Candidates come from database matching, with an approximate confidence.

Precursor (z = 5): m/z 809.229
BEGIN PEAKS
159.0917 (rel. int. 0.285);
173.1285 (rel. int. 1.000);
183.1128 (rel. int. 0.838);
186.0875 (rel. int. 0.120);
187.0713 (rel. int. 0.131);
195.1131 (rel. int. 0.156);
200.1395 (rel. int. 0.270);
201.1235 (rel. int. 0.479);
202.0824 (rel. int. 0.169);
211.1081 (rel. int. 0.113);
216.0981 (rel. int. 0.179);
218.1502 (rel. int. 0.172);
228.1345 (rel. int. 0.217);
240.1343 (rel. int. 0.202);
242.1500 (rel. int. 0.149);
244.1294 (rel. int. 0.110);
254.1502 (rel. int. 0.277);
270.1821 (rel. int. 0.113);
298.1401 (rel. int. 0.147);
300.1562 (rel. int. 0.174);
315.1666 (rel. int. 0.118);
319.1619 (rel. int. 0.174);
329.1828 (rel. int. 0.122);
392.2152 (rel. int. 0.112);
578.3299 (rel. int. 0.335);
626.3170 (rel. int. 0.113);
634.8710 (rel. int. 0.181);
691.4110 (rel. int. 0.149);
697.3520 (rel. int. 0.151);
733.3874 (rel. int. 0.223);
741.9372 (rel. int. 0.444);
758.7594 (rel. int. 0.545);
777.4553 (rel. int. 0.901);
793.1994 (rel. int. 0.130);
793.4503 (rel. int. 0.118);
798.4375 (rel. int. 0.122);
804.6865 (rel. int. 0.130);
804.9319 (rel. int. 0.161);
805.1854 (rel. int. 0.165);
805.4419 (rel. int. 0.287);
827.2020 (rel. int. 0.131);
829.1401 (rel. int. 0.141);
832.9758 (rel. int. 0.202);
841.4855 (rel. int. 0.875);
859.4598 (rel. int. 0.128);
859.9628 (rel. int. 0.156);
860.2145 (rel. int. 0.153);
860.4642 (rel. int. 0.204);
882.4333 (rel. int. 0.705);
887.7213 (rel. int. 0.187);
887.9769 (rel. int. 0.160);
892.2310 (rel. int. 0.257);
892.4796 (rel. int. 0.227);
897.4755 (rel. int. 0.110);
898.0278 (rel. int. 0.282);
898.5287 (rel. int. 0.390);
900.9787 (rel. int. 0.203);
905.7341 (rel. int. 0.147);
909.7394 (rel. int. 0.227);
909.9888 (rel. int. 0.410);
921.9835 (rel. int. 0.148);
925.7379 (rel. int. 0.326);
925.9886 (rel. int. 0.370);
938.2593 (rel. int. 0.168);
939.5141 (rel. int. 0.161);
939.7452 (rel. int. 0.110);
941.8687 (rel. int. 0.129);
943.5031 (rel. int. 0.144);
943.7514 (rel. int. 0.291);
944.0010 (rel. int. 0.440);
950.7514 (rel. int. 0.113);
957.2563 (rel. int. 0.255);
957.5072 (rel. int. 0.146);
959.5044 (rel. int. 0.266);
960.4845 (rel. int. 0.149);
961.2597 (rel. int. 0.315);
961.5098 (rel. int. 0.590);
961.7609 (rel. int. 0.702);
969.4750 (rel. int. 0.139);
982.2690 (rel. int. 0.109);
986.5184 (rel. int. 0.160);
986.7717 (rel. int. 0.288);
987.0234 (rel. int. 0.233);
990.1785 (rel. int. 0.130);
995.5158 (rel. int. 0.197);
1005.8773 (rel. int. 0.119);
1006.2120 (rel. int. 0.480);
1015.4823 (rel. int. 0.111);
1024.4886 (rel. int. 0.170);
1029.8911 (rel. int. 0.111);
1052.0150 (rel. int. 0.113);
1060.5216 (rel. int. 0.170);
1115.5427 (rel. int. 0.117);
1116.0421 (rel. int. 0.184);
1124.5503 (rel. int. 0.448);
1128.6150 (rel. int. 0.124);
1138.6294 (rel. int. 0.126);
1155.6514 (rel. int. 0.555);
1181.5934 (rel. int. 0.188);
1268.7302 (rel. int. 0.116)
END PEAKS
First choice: VTAATSEAEQKDLMRISSNSQIQATLLPIRSVGVQGDK
Assignment confidence: 90%
Modified residues: none; Formula: C170H293N51O60S; Calculated mass: 4041.1165 Da; Matched intensity: 36%; Cleavages seen: 11 of 37; Protein match: GMP synthase (glutamine-hydrolyzing) (bur, Q8WSN4); Position in protein: 475-512; Observed mass: 4041.109 Da
What each peak is:
173.1285  a2
777.4553  y15^2+
841.4855  y16^2+
183.1128  b2-H2O
1155.6514  y11
201.1235  b2
1124.5503  b21^2+
741.9372  y14^2+
898.5287  y17^2+ isotope
578.3299  y11^2+
898.0278  y17^2+
254.1502  b3-H2O
832.9758  y16-NH3^2+
995.5158  b28^3+
1116.0421  b21-NH3^2+
634.8710  y12^2+
319.1619  y3
1060.5216  b20^2+
691.4110  y13^2+
1138.6294  y11-NH3
329.1828  SQI internal
1115.5427  b21-H2O^2+
1268.7302  y12
1052.0150  b20-NH3^2+
244.1294  y2-H2O

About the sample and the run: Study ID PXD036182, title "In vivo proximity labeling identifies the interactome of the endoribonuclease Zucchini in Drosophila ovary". Sample origin: Drosophila melanogaster. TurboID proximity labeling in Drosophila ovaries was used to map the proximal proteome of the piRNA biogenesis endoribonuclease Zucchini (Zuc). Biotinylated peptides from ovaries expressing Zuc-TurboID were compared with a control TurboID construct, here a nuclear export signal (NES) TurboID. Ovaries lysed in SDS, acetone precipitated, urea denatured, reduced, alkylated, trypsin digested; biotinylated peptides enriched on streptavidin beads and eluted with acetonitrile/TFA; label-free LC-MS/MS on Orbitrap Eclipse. Experimental condition: material: ovary; genotype: transgenic Zucchini-TurboID; treatment: bait: Zucchini-TurboID; extract: streptavidin-enriched biotinylated peptides. The sample was digested using trypsin. Spectra from Orbitrap Eclipse, fragmentation method HCD.